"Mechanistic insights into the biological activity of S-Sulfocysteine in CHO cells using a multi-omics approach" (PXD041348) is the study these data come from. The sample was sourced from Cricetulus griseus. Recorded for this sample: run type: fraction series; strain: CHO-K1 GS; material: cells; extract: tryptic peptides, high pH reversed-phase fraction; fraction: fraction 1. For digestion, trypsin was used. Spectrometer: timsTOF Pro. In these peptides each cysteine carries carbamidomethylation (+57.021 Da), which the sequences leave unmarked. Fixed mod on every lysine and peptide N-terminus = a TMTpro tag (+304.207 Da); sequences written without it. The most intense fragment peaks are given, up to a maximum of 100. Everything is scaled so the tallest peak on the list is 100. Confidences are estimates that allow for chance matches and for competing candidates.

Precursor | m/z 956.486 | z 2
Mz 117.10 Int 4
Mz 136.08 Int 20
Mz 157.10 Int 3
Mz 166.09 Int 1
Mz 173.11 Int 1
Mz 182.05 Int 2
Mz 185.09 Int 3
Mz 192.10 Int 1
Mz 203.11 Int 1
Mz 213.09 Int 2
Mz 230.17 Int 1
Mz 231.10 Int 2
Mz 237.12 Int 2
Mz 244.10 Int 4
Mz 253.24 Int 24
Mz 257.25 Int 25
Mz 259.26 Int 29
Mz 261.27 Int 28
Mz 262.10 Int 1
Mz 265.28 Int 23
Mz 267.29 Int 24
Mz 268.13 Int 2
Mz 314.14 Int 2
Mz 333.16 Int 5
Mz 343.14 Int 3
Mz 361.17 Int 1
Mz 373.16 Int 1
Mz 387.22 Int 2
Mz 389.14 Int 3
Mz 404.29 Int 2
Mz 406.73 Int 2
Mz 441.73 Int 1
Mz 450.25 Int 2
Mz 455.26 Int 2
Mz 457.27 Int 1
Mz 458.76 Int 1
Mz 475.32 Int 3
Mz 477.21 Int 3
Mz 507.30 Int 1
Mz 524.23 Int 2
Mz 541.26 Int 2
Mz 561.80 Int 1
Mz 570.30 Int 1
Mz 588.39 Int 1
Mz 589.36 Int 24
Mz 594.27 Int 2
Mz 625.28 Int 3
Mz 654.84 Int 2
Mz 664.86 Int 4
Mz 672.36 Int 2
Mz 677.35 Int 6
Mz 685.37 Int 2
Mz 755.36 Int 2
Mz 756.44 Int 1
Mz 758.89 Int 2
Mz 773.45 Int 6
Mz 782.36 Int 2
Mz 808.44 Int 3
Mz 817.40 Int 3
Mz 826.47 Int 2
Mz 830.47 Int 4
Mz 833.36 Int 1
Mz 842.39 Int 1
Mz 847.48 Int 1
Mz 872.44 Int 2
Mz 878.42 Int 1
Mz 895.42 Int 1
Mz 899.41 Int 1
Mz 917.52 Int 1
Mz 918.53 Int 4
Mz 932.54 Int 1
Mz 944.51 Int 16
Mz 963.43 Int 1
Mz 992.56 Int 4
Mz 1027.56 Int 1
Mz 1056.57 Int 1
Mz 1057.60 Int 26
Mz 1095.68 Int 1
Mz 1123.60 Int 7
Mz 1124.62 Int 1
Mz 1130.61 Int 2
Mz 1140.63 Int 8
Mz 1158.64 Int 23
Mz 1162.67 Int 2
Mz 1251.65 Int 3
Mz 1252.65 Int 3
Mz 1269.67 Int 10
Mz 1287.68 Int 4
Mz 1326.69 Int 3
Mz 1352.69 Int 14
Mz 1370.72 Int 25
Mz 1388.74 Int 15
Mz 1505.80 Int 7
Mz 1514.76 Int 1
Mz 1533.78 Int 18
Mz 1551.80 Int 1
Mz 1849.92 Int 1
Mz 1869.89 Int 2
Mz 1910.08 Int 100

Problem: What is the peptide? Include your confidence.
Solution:
  VANPSGNLTETYVQD, secure

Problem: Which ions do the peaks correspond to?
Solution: 136.08 imm. Y, 244.10 y2-H2O, 262.10 y2, 361.17 y3, 404.29 b1, 475.32 b2, 524.23 y4, 589.36 b3, 625.28 y5, 773.45 b5, 830.47 b6, 944.51 b7, 1057.60 b8, 1140.63 b9-H2O, 1158.64 b9, 1269.67 b10-H2O, 1287.68 b10, 1370.72 b11-H2O, 1388.74 b11, 1533.78 b12-H2O, 1551.80 b12

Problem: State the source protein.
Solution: Filamin, alpha (Flna, A0A8C2LZW1), residues 1297 to 1311; the same sequence is also encoded elsewhere (other genes: 1).

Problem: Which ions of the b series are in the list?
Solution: b1, b2, b3, b5, b6, b7, b8, b9, b10, b11 and b12.

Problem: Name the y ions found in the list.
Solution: y2, y3, y4 and y5.